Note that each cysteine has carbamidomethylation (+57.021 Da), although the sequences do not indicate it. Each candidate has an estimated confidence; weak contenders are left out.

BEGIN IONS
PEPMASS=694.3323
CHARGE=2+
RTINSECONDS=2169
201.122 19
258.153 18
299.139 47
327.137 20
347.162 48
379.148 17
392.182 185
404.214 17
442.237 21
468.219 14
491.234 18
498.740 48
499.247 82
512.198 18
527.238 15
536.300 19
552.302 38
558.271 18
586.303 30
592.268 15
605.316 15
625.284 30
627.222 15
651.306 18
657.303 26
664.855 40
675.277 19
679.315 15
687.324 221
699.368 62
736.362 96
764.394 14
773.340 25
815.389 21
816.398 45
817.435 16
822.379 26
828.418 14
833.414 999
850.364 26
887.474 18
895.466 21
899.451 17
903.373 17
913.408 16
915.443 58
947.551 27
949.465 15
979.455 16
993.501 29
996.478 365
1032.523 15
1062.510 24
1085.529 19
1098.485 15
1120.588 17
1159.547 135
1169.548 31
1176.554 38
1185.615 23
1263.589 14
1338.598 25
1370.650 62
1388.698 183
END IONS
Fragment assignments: y3 +QEK at 404.214; y6 +NFA at 736.362; y7 +P at 833.414; y8 +Y at 996.478; y8^2 at 498.740; y9 +Y at 1159.547; b3 +DLY at 392.182; b7 at 913.408; y8-NH3 at 979.455; a2 at 201.122; int(PNFAQ) at 558.271
Candidates, best first:
1. DLYYPNFAQEK: almost certain, 99%
Mods: none
Calculated mass: 1386.6456 Da
Mass error: +3.2 ppm
Protein: Probable protein-translocating porin PorT (SAMN05444388_101475, A0A1M6QV27)
Location: 102-112
Observed mass: 1386.650 Da
Residues whose order the peaks leave open: D1-L2, N6-F7, Q9-K11

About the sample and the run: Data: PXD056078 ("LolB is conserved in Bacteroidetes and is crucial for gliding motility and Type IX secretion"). Sample: Flavobacterium johnsoniae. The protease here was trypsin. Data were collected on timsTOF Pro.